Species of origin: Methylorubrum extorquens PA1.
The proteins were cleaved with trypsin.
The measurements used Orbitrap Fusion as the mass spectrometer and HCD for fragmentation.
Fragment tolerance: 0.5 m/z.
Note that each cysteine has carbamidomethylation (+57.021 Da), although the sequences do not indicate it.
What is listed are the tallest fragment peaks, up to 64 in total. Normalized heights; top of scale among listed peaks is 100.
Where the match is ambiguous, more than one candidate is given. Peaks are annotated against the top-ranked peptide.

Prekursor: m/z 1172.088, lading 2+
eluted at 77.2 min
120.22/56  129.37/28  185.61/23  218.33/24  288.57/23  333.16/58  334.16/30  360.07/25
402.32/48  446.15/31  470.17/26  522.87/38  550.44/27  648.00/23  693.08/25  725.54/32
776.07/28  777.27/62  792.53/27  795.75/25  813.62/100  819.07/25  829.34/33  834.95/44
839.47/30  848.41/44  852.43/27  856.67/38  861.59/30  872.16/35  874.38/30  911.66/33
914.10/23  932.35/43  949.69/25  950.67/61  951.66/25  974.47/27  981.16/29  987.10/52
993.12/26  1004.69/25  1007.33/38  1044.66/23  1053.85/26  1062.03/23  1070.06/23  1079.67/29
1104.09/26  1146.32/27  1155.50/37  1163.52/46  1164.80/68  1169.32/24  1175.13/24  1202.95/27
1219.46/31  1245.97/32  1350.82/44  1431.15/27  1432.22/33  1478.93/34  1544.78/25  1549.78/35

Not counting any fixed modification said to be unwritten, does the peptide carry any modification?
Negative.

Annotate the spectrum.
218.33 y2 | 402.32 y4 | 813.62 y8 | 950.67 y9 | 1164.80 y11 | 1350.82 y12 | 1478.93 y14 | 1549.78 y15 | 949.69 y18^2+ | 1079.67 y20^2+ | 333.16 b3 | 1007.33 b19^2+ | 848.41 b8-17 | 1163.52 parent-18^2+ | 120.22 imm(F) | 951.66 y9 M+1

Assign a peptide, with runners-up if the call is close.
NAFLMGCAGAWTLHPSQVALAK
Conf.: high, 99%